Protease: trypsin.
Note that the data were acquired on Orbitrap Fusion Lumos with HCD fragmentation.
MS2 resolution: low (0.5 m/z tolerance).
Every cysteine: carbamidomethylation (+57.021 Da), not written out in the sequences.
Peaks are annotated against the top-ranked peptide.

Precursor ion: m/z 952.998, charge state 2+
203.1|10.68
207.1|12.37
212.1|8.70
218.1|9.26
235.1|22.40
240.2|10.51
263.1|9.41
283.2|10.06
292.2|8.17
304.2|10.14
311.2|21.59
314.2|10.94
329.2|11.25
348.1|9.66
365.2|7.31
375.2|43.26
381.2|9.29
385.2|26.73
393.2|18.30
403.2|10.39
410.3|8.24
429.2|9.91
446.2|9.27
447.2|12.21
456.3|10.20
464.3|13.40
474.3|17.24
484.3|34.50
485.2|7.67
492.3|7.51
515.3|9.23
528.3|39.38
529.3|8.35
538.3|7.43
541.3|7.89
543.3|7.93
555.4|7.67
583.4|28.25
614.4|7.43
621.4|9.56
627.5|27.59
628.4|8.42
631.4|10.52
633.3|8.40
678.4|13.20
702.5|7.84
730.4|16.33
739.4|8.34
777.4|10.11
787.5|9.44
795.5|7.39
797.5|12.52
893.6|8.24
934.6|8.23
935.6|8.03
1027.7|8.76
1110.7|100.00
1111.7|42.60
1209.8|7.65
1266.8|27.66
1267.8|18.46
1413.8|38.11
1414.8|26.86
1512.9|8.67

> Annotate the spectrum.
ion	m/z
y2 +AK	218.1
y3 +Y	381.2
y4 +F	528.3
y5 +V	627.5
y7 +AV	797.5
y10 +PTD	1110.7
y11 +V	1209.8
y12 +G	1266.8
y13 +F	1413.8
y14 +V	1512.9
b2 +YA	235.1
b3 +G	292.2
b4 +T	393.2
b5 +V	492.3
b8 +FGV	795.5
b4-H2O	375.2
b5-H2O	474.3
b6-H2O	621.4
b7-H2O	678.4
b8-H2O	777.4
a2	207.1
a4	365.2
a5	464.3
y4+i	529.3
y5+i	628.4
y10+i	1111.7
y12+i	1267.8
y13+i	1414.8

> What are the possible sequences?
YAGTVFGVPTDAVVFYAK [almost certain]

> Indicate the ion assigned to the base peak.
Assignment for m/z 1110.7: y10, i.e. the last 10 residues (PTDAVVFYAK), charge 1+.

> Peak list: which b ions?
b2, b3, b4, b5 and b8.

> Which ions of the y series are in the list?
y2, y3, y4, y5, y7, y10, y11, y12, y13 and y14.

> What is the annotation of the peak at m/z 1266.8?
The ion y12 gives the peak at m/z 1266.8; it corresponds to the last 12 residues (GVPTDAVVFYAK), charge 1+.